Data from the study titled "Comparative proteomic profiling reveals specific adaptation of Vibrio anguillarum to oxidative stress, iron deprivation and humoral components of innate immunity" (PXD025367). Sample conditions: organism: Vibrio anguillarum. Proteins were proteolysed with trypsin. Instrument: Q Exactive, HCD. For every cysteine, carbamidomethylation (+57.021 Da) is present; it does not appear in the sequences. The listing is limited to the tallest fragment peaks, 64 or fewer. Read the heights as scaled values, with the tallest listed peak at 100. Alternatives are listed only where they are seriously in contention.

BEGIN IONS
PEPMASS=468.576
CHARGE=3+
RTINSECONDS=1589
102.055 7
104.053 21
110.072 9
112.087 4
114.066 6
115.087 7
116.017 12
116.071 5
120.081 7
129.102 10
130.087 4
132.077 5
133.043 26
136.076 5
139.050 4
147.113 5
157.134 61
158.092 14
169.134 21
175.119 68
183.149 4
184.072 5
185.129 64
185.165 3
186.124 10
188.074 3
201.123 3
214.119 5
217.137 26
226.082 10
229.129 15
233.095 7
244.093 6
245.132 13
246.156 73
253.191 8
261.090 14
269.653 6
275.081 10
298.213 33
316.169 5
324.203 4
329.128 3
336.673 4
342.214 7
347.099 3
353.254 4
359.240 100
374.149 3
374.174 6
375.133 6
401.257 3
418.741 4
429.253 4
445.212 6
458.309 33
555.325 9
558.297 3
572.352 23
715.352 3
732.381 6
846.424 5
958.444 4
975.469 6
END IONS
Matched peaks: 175.119: y1+, 246.156: y2+, 359.240: y3+, 458.309: y4+, 572.352: y5+, 732.381: y6+, 846.424: y7+, 975.469: y8+, 185.129: b2+, 298.213: b3+, 429.253: b4+, 558.297: b5+, 158.092: y1-NH3+, 229.129: y2-NH3+, 342.214: y3-NH3+, 555.325: y5-NH3+, 715.352: y6-NH3+, 958.444: y8-NH3+, 157.134: a2+, 401.257: a4+, 186.124: int. NV-CO, 214.119: int. NV, 217.137: int. IM-CO, 226.082: int. EN-H2O, 233.095: int. ME-CO, 244.093: int. EN, 245.132: int. IM, 261.090: int. ME, 275.081: int. NC, 316.169: int. AIM, 374.149: int. CNV, 374.174: int. IME, 375.133: int. MEN, 445.212: int. AIME, 102.055: Imm-E, 104.053: Imm-M, 112.087: Imm-R-NH3, 133.043: Imm-C(cam)
Likeliest peptide: LAIMENCNVLAR (firm, 99%)
Theoretical neutral mass: 1402.7061 Da; Intensity explained: 82%; Cleavages seen: 10 of 11; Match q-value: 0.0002; Precursor neutral mass: 1402.706 Da